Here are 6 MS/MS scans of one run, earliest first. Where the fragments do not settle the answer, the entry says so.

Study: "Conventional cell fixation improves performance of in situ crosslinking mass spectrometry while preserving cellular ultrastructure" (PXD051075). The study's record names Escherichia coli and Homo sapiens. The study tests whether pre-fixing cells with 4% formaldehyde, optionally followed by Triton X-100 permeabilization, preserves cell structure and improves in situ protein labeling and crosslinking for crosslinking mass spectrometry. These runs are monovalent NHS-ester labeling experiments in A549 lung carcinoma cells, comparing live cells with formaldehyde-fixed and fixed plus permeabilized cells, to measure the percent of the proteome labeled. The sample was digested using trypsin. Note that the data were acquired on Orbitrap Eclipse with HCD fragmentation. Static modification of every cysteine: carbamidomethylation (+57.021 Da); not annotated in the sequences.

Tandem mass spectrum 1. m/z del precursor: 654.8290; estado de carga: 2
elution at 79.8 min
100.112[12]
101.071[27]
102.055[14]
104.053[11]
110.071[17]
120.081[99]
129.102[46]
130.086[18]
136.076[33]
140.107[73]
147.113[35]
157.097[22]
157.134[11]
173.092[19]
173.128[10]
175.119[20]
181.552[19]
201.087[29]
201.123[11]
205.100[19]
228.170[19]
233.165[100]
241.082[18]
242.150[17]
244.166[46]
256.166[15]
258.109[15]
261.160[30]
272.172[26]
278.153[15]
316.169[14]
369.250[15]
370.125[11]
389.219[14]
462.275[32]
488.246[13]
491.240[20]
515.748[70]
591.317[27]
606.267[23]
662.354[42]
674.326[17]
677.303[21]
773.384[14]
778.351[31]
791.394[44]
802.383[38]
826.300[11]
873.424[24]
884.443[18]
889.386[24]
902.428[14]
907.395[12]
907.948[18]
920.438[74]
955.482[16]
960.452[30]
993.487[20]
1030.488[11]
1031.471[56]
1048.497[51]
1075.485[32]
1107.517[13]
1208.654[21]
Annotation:
ion	m/z
a2+	233.165
immonium F	120.081
y7+	920.438
y8-H2O++	515.748
y8-NH3+	1031.471
y8+	1048.497
y1-H2O+	129.102
y6+	791.394
y5+	662.354
y1+	147.113
y3+	462.275
b2+	261.160
internal EA	201.087
immonium Q	101.071
y4+	591.317
internal EA-CO	173.092
y1-NH3+	130.086
internal LQ	242.150
y2+	278.153
internal QE	258.109
y7-H2O+	902.428
internal K[Propionyl]M	316.169
immonium E	102.055
b3+	389.219
y6-H2O+	773.384
immonium M	104.053
y8-H2O+	1030.488
Sequence: FLQEEAEK[Propionyl]MK, 90%

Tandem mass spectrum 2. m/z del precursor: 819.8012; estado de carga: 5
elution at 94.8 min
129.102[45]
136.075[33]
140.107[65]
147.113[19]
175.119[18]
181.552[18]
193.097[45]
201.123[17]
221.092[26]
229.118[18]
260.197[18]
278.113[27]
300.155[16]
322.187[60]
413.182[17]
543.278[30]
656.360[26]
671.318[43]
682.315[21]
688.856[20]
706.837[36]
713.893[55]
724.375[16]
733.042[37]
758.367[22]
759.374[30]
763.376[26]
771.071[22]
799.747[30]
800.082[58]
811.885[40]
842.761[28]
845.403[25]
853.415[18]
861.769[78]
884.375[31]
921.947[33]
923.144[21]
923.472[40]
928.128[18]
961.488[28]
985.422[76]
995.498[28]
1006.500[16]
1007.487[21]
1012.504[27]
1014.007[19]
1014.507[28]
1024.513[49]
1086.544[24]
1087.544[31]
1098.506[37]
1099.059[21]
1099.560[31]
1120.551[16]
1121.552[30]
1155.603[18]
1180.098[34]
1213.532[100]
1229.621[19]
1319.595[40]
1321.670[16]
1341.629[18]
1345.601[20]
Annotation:
ion	m/z
y24+++	861.769
y22+++ isotope	800.082
y1-H2O+	129.102
a2+	193.097
y25+++ isotope	923.472
y20+++	733.042
y17++	921.947
immonium Y	136.075
y20++ isotope	1099.560
y22+++	799.747
y18++ isotope	1014.507
y23+++	842.761
y26+++	961.488
b3+	278.113
b2+	221.092
y25+++	923.144
y20++	1099.059
y13++	688.856
y1+	147.113
y18++	1014.007
y16++	853.415
y21++	1155.603
internal PTT	300.155
y14++	724.375
Sequence: GYGYGQGAGTLSTDK[Propionyl]GESLGIK[Propionyl]HEEAPGHRPTTNPNASK, 30%

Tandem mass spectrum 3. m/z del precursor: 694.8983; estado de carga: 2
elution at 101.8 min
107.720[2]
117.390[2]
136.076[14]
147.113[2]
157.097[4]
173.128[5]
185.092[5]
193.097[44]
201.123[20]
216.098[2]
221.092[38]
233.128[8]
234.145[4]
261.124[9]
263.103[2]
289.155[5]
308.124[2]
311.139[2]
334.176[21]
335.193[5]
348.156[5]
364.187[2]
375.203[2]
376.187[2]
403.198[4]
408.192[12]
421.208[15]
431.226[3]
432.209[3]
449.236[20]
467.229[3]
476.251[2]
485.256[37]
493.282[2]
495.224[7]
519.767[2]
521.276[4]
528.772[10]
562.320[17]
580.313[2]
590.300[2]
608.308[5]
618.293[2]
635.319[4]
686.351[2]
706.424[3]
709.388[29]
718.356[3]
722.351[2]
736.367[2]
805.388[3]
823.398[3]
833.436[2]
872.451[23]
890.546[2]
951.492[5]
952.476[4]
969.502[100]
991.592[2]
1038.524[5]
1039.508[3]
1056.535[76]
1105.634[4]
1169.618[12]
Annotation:
ion	m/z
b2+	185.092
a2+	157.097
y8+	1105.634
y5+	706.424
y7+	991.592
y6+	890.546
Sequence: SPVNTK[Propionyl]SLFK[Propionyl]R, 40%

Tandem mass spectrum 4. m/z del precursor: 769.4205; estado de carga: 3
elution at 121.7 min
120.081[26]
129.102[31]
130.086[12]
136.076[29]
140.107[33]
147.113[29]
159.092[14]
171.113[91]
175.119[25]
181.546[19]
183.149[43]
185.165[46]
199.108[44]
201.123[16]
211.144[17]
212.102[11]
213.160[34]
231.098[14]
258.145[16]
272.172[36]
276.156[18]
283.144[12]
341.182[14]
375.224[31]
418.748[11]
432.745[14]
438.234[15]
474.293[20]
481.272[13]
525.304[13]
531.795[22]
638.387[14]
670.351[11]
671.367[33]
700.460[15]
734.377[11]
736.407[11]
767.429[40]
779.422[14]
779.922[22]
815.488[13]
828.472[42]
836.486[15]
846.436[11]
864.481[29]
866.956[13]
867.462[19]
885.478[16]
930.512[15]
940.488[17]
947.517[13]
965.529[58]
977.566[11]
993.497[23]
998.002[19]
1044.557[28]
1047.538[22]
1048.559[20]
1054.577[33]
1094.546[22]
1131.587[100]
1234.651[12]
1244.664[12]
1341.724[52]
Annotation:
ion	m/z
y10+	1131.587
a2+	171.113
b8+	965.529
y12+	1341.724
internal LV-CO	185.165
b2+	199.108
internal PI-CO	183.149
internal PDKK[Propionyl]LE	767.429
internal LV	213.160
y12++	671.367
y18++	1054.577
y1-H2O+	129.102
y3+	375.224
y1+	147.113
y9+	1044.557
b9++	531.795
y4+	474.293
y2+	276.156
internal PI	211.144
y2-H2O+	258.145
internal IS	201.123
b7+	836.486
internal PPDK	438.234
y8+	930.512
y6+	700.460
internal PDKK[Propionyl]L	638.387
internal PDK	341.182
b8-H2O+	947.517
y7+	815.488
internal PDKK[Propionyl]	525.304
y11+	1244.664
y1-NH3+	130.086
b7++	418.748
Sequence: TPPDKK[Propionyl]LEPISNDDLLVVEK, 45% / TPPDK[Propionyl]KLEPISNDDLLVVEK, 45%

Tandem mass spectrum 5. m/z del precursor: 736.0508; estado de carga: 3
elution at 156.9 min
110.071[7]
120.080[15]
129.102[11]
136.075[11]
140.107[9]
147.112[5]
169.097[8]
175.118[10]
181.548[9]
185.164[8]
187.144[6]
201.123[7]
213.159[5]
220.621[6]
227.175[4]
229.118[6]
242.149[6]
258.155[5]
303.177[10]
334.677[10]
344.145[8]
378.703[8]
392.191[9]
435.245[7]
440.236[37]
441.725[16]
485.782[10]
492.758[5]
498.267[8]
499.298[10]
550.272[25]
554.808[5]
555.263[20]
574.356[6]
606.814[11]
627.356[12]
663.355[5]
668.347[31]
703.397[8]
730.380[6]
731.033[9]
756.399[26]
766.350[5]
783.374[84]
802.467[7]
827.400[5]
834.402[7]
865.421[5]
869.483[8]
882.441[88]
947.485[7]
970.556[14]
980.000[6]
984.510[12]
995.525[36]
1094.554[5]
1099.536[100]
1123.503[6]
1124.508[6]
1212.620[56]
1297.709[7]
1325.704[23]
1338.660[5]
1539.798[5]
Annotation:
ion	m/z
immonium F	120.080
y9+	970.556
y1-H2O+	129.102
y9++	485.782
y6+	703.397
a2+	185.164
y7+	802.467
b10+ isotope	1124.508
y5+	574.356
b10+	1123.503
prec-NH3+++	730.380
b2+	213.159
y1+	147.112
Sequence: LVSQDNFGFDLPAVEAATK[Propionyl]K, 30% / LVSQDNFGFDLPAVEAATKK[Propionyl], 5%

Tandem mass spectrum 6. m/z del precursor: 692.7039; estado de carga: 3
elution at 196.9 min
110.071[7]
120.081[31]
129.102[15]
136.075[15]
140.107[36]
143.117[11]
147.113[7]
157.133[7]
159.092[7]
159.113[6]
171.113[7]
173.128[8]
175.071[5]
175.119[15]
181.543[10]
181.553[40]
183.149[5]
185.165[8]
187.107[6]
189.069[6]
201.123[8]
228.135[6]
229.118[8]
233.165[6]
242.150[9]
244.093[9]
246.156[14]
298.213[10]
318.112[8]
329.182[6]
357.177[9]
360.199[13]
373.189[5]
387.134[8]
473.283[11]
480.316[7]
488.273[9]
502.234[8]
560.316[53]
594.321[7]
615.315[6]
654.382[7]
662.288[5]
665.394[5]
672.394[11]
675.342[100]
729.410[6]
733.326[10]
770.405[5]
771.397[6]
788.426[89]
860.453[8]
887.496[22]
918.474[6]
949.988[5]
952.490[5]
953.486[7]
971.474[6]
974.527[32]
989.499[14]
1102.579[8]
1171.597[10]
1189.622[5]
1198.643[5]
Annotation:
ion	m/z
y6+	675.342
y7+	788.426
y5+	560.316
y9+	974.527
y8+	887.496
y1+	175.119
b9+	989.499
y2+	246.156
y3+	360.199
y4+	473.283
b6+	672.394
b11-H2O+	1171.597
internal LK[Propionyl]	298.213
b5+	488.273
internal K[Propionyl]G	242.150
b4-H2O+	357.177
b3-H2O+	244.093
internal SI	201.123
internal SI-CO	173.128
internal LD	229.118
internal K[Propionyl]GME	502.234
b10+	1102.579
internal GME	318.112
b8+	860.453
b6-H2O+	654.382
internal SV-CO	159.113
internal SV	187.107
y7-NH3+	771.397
internal GM	189.069
b7+	729.410
internal LN	228.135
b2+	175.071
b11+	1189.622
internal K[Propionyl]GM	373.189
y11-H2O+	1198.643
Sequence: SSSILK[Propionyl]GMELSVLDSLNAR, 90%